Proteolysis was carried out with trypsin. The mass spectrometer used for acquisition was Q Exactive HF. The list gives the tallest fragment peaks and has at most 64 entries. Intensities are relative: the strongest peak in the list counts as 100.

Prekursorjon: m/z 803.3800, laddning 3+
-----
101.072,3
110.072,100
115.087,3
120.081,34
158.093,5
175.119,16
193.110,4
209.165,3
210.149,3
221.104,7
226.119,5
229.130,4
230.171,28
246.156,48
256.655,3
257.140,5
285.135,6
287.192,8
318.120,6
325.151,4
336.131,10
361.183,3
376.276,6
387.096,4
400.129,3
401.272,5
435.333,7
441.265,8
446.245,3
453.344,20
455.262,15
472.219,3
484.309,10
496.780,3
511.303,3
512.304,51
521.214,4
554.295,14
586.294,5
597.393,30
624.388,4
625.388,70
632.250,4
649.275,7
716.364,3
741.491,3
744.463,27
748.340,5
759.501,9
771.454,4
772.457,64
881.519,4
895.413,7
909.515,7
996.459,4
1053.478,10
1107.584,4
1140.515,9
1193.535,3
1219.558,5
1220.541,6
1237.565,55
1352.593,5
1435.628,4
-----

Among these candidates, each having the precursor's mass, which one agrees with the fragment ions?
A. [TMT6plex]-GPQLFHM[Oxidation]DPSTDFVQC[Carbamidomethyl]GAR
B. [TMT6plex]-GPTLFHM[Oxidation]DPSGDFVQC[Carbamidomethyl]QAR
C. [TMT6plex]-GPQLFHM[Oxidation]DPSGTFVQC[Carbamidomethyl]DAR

Choice C, [TMT6plex]-GPQLFHM[Oxidation]DPSGTFVQC[Carbamidomethyl]DAR. Ion matches (b and y): 13 for A, 3 for B and 19 for C.

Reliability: high
Fragment assignments: y1 = 175.12, y2 = 246.16, y3 = 361.18, y4 = 521.21, y5 = 649.28, y6 = 748.34, y7 = 895.41, y8 = 996.46, y9 = 1053.48, y10 = 1140.52, y11 = 1237.57, y12 = 1352.59, b1 = 287.19, b3 = 512.30, b4 = 625.39, b5 = 772.46, b6 = 909.52, b6 2+ = 455.26, b8 2+ = 586.29, y1-NH3 = 158.09, y2-NH3 = 229.13, y5-NH3 = 632.25, y11-H2O = 1219.56, y11-NH3 = 1220.54, y13-CH4SO = 1435.63, b8-CH4SO = 1107.58, a3 = 484.31, a4 = 597.39, a5 = 744.46, a6 = 881.52, int(PQ) = 226.12, int(FH-CO) = 257.14, int(FH) = 285.14, int(HM[Oxidation]D) = 400.13, immonium Q = 101.07, immonium H = 110.07, immonium F = 120.08, tag ion = 230.17